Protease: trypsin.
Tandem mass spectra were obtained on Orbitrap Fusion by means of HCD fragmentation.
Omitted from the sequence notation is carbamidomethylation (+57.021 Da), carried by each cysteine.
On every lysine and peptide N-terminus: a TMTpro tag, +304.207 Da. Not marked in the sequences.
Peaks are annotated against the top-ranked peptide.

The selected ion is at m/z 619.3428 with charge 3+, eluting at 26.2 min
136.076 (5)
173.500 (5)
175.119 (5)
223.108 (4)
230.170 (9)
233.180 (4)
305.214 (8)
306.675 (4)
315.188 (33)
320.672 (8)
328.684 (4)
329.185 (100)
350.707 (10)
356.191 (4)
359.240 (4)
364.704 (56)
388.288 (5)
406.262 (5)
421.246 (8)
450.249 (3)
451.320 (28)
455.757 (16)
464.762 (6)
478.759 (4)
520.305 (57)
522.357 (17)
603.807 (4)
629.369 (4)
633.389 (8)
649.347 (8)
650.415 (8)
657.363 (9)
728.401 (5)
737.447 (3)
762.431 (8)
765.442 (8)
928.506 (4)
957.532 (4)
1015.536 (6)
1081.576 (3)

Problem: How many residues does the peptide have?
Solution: It contains 11 residues.

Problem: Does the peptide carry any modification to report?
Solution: No, there is none to report.

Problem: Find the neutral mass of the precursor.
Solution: 1855.007 Da = 3 × (m/z − 1.00728).

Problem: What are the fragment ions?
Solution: 451.32 y1 +K, 737.45 y4 +GTQ, 957.53 y6 +GY, 649.35 b3 +ENT, 762.43 b4 +L, 450.25 b5++ +H, 478.76 b6++ +G, 406.26 a1, 520.31 a2, 928.51 precursor++, 136.08 Y immonium, 305.21 whole tag

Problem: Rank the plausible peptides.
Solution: ENTLHGYGTQK (confidence 0.99)

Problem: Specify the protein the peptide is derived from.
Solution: TRIO and F-actin binding protein (Triobp, A0ABK0LC42), residues 1553 to 1563; number of other genes with the same peptide: 1.

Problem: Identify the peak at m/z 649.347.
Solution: The m/z 649.347 peak is b3, meaning the first 3 residues (ENT), charge 1+.

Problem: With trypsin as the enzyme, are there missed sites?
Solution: None.

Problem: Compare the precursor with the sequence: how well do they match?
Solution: Compared with the calculated m/z (619.3434), the error amounts to -1.0 ppm.